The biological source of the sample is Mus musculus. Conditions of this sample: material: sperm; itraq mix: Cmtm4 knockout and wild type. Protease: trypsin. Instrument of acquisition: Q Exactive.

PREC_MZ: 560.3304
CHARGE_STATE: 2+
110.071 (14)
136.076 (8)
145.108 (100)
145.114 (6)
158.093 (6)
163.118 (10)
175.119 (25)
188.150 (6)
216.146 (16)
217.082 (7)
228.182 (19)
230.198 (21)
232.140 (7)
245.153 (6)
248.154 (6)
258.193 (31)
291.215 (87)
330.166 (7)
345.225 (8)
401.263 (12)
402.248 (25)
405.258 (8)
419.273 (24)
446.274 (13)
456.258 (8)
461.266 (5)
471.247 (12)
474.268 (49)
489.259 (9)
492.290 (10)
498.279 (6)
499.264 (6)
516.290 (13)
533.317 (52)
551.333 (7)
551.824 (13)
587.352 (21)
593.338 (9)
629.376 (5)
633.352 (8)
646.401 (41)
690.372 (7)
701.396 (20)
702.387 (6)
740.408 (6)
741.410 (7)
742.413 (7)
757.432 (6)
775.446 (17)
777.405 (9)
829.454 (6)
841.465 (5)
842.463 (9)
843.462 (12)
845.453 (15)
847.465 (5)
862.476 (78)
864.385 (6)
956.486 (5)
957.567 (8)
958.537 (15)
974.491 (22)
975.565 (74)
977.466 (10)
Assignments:
291.215,y1
419.273,y2
533.317,y3
646.401,y4
775.446,y5
862.476,y6
258.193,b1
345.225,b2
474.268,b3
587.352,b4
701.396,b5
829.454,b6
401.263,y2-18
402.248,y2-17
516.290,y3-17
629.376,y4-17
757.432,y5-18
845.453,y6-17
456.258,b3-18
230.198,a1
446.274,a3
551.333,prec-18^2+
551.824,prec-17^2+
217.082,internal SE
330.166,internal SEL
145.108,cleaved tag
Peptide call: [+144.1021]-LSELNQK[+144.1021] 90%
Calculated mass: 1118.6539 Da | Mass error: -6.8 ppm | Share of listed intensity explained: 62% | Protein match: Spectrin alpha chain, non-erythrocytic 1 (Sptan1, P16546) | Residues: 865-871 | Observed mass: 1118.646 Da